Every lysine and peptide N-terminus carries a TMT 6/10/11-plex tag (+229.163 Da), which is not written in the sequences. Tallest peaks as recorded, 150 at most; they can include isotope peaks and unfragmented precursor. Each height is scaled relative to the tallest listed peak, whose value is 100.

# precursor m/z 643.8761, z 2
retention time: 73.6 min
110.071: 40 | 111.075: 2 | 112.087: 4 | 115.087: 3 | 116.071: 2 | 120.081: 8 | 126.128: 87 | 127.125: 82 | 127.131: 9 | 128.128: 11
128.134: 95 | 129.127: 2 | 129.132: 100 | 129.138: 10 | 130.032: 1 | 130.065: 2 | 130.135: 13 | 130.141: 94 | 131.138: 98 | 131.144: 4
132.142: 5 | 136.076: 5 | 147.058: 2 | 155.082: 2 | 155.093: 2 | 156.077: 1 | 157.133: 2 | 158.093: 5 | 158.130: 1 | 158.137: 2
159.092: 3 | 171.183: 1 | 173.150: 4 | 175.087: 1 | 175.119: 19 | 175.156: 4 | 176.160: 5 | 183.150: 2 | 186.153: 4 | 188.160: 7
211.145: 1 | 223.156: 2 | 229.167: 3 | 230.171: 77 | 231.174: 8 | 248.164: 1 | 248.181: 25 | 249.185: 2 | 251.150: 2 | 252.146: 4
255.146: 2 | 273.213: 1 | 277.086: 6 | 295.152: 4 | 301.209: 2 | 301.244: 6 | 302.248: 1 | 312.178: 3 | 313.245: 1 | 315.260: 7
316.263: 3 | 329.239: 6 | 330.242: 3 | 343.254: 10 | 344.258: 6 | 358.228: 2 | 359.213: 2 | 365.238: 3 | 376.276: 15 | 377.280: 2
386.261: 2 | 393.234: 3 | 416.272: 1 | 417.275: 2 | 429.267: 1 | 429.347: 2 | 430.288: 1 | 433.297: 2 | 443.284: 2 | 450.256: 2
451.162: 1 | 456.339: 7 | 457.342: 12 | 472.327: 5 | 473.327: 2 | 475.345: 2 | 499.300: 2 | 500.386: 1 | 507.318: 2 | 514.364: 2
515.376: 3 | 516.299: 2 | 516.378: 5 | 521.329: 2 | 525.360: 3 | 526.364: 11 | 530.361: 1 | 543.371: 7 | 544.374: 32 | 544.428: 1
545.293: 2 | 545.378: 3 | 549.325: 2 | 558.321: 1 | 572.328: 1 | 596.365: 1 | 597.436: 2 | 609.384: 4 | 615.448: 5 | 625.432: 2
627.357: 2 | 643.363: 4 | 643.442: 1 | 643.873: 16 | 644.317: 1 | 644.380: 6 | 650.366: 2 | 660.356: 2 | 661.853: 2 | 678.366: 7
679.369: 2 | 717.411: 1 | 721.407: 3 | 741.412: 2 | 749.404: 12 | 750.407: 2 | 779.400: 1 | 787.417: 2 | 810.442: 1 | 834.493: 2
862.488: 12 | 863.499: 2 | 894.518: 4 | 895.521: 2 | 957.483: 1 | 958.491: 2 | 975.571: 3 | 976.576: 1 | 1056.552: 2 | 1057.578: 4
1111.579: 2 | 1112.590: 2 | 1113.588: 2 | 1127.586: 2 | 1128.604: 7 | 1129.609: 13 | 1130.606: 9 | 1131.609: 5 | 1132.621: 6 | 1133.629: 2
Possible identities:
  YGVEALLHR, 0.99
Error: +2.4 ppm; Share of listed intensity explained: 69%; Backbone bonds with an ion: 8 of 8; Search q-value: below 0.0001; Protein match: KAT8 regulatory NSL complex subunit 2 (KANSL2, Q9H9L4); Residues: 268-276; Species: Homo sapiens; Order not shown by the fragments: none
Annotated peaks: tag reporter (129.132), tag reporter (131.138), tag reporter (128.134), tag reporter (130.141), tag reporter (126.128), tag reporter (127.125), whole tag (230.171), imm H (110.071), y1 (175.119), precursor++ (643.873), tag reporter (130.135), b5 (749.404), b6 (862.488), tag reporter (128.128), tag reporter (129.138), tag reporter (127.131), whole tag isotope (231.174), b4 (678.366), precursor++ isotope (644.380), imm Y (136.076), y1-NH3 (158.093), tag reporter isotope (132.142), y8 (894.518), tag reporter (131.144), y2-NH3 (295.152), y5 (609.384), imm R-NH3 (112.087), b7 (975.571), b1 (393.234), y6-NH3 (721.407), y2 (312.178), a1 (365.238), b2 (450.256), imm H isotope (111.075), b3 (549.325), a6 (834.493), b5 isotope (750.407), a3 (521.329), tag reporter (129.127), b4-H2O (660.356), b4 isotope (679.369), y8 isotope (895.521), b7 isotope (976.576)

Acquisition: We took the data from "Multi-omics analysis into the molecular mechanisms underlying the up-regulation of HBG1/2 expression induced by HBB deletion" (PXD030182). Sample origin: Homo sapiens. FASP trypsin digestion, 6-plex TMT labelling, HPLC peptide fractionation, TiO2 phosphopeptide enrichment; nano-LC (EASY-nLC 1000) C18 gradient with formic acid/acetonitrile, Orbitrap Exploris 480, DDA top-15 HCD. Recorded for this sample: strain: HUDEP2; material: cells; mixed conditions: wild type and HBB knockout. Protease used: trypsin. Fragmentation technique: HCD.